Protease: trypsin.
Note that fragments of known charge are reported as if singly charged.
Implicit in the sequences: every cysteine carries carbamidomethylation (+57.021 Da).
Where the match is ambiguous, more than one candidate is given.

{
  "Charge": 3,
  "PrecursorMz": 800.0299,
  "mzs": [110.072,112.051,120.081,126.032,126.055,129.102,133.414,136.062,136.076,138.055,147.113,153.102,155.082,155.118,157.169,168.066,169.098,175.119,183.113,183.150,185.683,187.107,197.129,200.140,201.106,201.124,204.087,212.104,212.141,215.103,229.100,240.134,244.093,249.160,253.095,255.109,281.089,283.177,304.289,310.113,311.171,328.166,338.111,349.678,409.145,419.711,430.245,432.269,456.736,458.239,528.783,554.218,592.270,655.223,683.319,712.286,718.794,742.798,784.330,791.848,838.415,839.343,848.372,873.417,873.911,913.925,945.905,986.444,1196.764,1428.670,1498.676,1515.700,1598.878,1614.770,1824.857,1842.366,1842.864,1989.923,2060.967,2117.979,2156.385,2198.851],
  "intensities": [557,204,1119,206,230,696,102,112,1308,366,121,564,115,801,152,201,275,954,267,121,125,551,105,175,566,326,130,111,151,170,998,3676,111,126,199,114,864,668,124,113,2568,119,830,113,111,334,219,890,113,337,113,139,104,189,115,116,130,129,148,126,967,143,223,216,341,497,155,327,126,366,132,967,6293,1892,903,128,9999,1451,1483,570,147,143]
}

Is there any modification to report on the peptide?
Reportable modification: yes; phosphorylation on S1.

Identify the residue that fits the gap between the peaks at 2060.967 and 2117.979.
Delta = 57.012; match: glycine (G) (residue mass 57.021).

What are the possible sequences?
S[+79.9663]LGAFPMVSSTSSLDSFGDTRR [firm, 99%]

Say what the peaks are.
- y17, 1842.864
- b3-H3PO4, 240.134
- b4-H3PO4, 311.171
- y15, 1614.770
- y19, 2060.967
- y18, 1989.923
- Imm-F, 120.081
- internal PM, 229.100
- y14, 1515.700
- y7, 838.415
- y1, 175.119
- y17-H2O, 1824.857
- y3, 432.269
- b2, 281.089
- b3, 338.111
- y20, 2117.979
- internal PM-CO, 201.106
- internal VS, 187.107
- y13, 1428.670
- b5-H3PO4, 458.239
- y7²⁺, 419.711
- internal SL, 201.124
- internal VS-H2O, 169.098
- b2-H3PO4, 183.113
- a2, 253.095
- y14-NH3, 1498.676
- internal PMV, 328.166
- a3, 310.113
- b4, 409.145

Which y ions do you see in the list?
y1, y3, y7, y13, y14, y15, y17, y18, y19 and y20.

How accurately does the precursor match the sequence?
The calculated m/z is 800.0297, so the error is +0.3 ppm.

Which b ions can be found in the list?
b2, b3 and b4.

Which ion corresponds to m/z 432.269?
Ion y3 is the peak at m/z 432.269: the last 3 residues (TRR), charge 1+.